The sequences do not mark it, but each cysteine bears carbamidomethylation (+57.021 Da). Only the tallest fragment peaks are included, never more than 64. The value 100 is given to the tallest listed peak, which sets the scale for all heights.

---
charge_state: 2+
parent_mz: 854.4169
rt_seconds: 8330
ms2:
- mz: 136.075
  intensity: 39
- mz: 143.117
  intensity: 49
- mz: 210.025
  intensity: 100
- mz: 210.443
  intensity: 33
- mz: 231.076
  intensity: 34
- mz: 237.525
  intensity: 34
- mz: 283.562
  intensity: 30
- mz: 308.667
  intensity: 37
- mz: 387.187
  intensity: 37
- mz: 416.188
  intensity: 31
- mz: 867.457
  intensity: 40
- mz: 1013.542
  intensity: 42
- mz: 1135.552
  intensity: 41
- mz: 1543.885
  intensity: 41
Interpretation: GLDTWSLYDFYSLK
How sure: 60%
Precursor neutral mass: 1706.819 Da
Assigned peaks: [(136.075, "immonium Y"), (143.117, "a2"), (387.187, "b4"), (1135.552, "y9")]

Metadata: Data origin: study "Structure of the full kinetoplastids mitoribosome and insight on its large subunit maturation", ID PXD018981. Species listed for the study: Leishmania tarentolae and Trypanosoma cruzi cruzi. enzyme=trypsin. The instrument was Q Exactive.